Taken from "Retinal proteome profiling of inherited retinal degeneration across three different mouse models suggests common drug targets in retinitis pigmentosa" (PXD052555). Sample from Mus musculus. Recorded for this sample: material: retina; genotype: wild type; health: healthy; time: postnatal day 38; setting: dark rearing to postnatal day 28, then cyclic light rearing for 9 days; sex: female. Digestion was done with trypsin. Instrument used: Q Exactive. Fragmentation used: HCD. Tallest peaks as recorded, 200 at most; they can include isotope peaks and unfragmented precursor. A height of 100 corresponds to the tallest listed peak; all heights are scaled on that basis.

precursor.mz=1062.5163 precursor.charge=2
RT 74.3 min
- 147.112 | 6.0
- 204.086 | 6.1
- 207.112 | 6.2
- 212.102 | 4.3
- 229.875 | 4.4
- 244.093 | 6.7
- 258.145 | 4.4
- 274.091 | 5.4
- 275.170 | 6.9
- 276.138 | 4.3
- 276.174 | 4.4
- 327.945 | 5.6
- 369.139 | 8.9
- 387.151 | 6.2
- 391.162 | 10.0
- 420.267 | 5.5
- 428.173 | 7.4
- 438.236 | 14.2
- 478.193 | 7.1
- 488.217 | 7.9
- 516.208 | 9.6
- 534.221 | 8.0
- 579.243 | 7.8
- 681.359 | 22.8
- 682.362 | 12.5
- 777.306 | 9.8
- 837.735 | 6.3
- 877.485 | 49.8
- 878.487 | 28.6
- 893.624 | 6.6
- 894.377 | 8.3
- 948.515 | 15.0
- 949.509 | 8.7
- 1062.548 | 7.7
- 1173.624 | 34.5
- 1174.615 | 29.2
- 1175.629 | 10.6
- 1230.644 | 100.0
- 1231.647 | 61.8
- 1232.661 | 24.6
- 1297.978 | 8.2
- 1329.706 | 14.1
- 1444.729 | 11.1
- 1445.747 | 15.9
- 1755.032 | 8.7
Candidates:
  ESTSFQDVGPQAPVGSVYQK	high, 99%
Modifications: none
Formula: C93H142N24O33
Calculated mass: 2123.0171 Da
Backbone bonds with an ion: 10 of 19
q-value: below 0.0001
From protein: Drebrin-like protein (Dbnl, Q62418)
Protein positions: 145-164
Measured neutral mass: 2123.018 Da
Order taken from the database: E1-Q6, P10-Q11, P13-V14, G15-V17
Peak assignments: y1 = 147.112, y2 = 275.170, y3 = 438.236, y6 = 681.359, y8 = 877.485, y9 = 948.515, y11 = 1173.624, y12 = 1230.644, y13 = 1329.706, y14 = 1444.729, b8 = 894.377, y2-NH3 = 258.145, b4-H2O = 387.151, b5-H2O = 534.221, b7-H2O = 777.306, internal-QD = 244.093, internal-FQD = 391.162, internal-SFQD = 478.193, y6 iso1 = 682.362, y8 iso1 = 878.487, y12 iso1 = 1231.647, y12 iso2 = 1232.661